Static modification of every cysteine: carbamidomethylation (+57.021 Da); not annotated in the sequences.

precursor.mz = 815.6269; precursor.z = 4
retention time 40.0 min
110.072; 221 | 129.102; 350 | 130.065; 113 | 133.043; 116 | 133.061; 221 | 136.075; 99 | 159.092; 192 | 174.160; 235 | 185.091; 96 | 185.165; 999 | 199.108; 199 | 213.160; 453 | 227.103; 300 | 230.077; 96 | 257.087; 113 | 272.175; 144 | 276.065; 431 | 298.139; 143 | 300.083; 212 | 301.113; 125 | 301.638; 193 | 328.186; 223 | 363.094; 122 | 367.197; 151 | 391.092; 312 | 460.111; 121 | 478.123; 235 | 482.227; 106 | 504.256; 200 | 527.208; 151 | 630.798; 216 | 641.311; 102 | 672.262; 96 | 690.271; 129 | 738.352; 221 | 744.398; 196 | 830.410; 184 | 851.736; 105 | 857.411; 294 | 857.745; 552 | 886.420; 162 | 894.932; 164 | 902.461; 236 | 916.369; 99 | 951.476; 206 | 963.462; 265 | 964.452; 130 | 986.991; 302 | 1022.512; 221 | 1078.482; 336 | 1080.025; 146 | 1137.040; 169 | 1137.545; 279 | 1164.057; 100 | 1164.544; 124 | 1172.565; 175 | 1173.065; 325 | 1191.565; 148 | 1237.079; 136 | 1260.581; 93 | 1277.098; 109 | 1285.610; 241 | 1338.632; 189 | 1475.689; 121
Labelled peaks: 110.072 = immonium H, 129.102 = y1-18, 133.043 = immonium C(cam), 136.075 = immonium Y, 185.091 = internal SP, 185.165 = a2, 199.108 = internal PE-28, 213.160 = b2, 227.103 = internal PE, 230.077 = internal ND, 276.065 = internal DC, 298.139 = y7^3+, 301.113 = internal AND, 328.186 = b3, 363.094 = internal CDS, 367.197 = y3, 391.092 = internal DCD, 478.123 = internal DCDS, 482.227 = y8^2+, 504.256 = y4, 527.208 = internal PEAND, 641.311 = y5, 672.262 = b6-18, 690.271 = b6, 738.352 = y12^2+, 830.410 = y14^2+, 857.411 = y23^3+, 857.745 = y23^3+ 13C, 886.420 = y24^3+, 894.932 = y15^2+, 916.369 = b8, 951.476 = y16^2+, 963.462 = y8, 986.991 = y17^2+, 1022.512 = y18^2+, 1078.482 = y9, 1080.025 = y19^2+, 1137.040 = y20^2+, 1137.545 = y20^2+ 13C, 1164.057 = y21-17^2+, 1172.565 = y21^2+, 1173.065 = y21^2+ 13C, 1191.565 = y10, 1237.079 = y22^2+, 1277.098 = y23-17^2+, 1285.610 = y23^2+, 1338.632 = y11, 1475.689 = y12
Candidate: IVDCDSPEANDAALEALHFIN(deam)ANHHHGYK
Estimated confidence: highly likely, 95%
Could also be: none
Chemical formula: C141H207N41O47S
Monoisotopic mass: 3258.4789 Da
Error: -0.1 ppm
Neutral mass: 3258.478 Da
Stretches of unproven order: I1-V2, C4-D5, A16-L17, N23-H24, G27-K29

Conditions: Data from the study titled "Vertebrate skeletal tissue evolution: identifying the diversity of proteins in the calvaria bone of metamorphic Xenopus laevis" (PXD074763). Material from Xenopus laevis was analysed. The protein sample was treated with trypsin for digestion. How were the spectra acquired? On Q Exactive HF-X, using HCD.